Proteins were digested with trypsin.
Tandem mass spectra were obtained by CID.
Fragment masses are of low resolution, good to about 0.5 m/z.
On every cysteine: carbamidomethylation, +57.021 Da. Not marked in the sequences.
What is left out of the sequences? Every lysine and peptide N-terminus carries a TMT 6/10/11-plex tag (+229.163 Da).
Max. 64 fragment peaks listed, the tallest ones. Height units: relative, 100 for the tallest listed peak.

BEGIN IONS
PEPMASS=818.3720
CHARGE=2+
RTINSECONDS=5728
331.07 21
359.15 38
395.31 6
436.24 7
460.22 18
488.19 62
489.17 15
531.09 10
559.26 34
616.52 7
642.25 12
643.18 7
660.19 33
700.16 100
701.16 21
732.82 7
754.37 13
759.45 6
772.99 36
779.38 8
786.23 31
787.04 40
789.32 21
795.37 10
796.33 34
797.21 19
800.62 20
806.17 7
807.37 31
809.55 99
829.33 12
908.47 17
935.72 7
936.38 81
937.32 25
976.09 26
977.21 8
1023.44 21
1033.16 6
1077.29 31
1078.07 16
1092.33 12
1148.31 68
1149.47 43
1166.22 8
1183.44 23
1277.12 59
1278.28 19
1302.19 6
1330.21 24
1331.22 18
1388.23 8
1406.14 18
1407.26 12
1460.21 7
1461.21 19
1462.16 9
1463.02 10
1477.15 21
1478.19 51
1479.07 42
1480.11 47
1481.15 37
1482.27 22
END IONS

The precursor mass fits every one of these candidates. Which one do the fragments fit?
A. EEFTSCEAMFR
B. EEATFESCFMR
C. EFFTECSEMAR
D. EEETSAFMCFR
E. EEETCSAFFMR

The answer is B. Matched b and y fragment ions: 6 for A, 16 for B, 4 for C, 6 for D and 7 for E.

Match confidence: secure
Assignments:
y5 700.16
y6 829.33
y7 976.09
y8 1077.29
y9 1148.31
y10 1277.12
b1 359.15
b2 488.19
b3 559.26
b4 660.19
b5 807.37
b6 936.38
b7 1023.44
b8 1183.44
b9 1330.21
y3-NH3 436.24
b4-H2O 642.25
b5-H2O 789.32
a1 331.07
a2 460.22
a3 531.09
a5 779.38
parent-H2O 2+ 809.55
b2 isotope 489.17
b4-H2O isotope 643.18
y5 isotope 701.16
b6 isotope 937.32
y7 isotope 977.21
y9 isotope 1149.47
y10 isotope 1278.28
b9 isotope 1331.22